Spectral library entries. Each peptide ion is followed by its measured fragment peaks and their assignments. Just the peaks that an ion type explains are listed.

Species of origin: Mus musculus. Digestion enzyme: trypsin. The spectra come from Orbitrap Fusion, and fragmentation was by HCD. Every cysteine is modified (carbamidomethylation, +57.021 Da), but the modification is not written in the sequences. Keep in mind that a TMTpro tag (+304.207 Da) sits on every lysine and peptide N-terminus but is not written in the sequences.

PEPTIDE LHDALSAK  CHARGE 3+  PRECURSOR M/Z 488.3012
m/z: 110.071; Int: 28 = imm. H
m/z: 157.134; Int: 2 = AL-CO internal
m/z: 159.076; Int: 1 = SA internal
m/z: 185.129; Int: 1 = AL internal
m/z: 187.071; Int: 2 = DA internal
m/z: 253.093; Int: 5 = HD internal
m/z: 278.183; Int: 28 = b2 2+
m/z: 305.215; Int: 9 = whole tag
m/z: 326.692; Int: 2 = b3-H2O 2+
m/z: 335.697; Int: 100 = b3 2+
m/z: 371.215; Int: 35 = b4 2+
m/z: 390.305; Int: 5 = a1
m/z: 418.300; Int: 30 = b1
m/z: 451.321; Int: 21 = y1
m/z: 462.268; Int: 3 = b6-H2O 2+
m/z: 522.359; Int: 10 = y2
m/z: 609.391; Int: 19 = y3
m/z: 670.385; Int: 6 = b3
m/z: 722.473; Int: 4 = y4
m/z: 741.423; Int: 4 = b4
Certainty: very strong, 99%